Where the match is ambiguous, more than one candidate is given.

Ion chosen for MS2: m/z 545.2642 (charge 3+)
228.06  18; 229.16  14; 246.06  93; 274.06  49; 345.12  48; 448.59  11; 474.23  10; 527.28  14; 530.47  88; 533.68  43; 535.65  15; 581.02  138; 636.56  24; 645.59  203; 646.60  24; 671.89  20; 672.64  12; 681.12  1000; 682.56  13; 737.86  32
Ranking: {"C[+57.0215]LAETPLC[+57.0215]GATERR": "90%"}
PTMs: carbamidomethylation on C1 and carbamidomethylation on C8 | Calculated monoisotopic mass: 1632.7712 Da | Precursor mass error: -0.3 ppm | Bonds covered: 5 of 13 | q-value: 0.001 | Source protein: PDZ domain-containing protein 8 (Pdzd8, B9EJ80) | Location: 877-890 | Species: Mus musculus | Precursor neutral mass: 1632.771 Da | Residues the ladder does not order: P6-R14
Peak labels:
- 681.12: y12^2
- 645.59: y11^2
- 581.02: y10^2
- 246.06: a2
- 530.47: y9^2
- 274.06: b2
- 345.12: b3
- 737.86: y13^2
- 671.89: y12-H2O^2

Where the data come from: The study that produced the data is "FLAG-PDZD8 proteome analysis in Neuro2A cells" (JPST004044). The analysed material came from Mus musculus. The study identifies proteins that associate with PDZD8 in mouse neuroblastoma Neuro2A cells. FLAG-PDZD8 complexes were immunopurified from cells stably expressing FLAG-PDZD8 or a control vector, and peptides found in the control were subtracted to define PDZD8 interactors. The proteins underwent trypsin digestion. MS used: LTQ Orbitrap. Fragment tolerance: 0.5 m/z.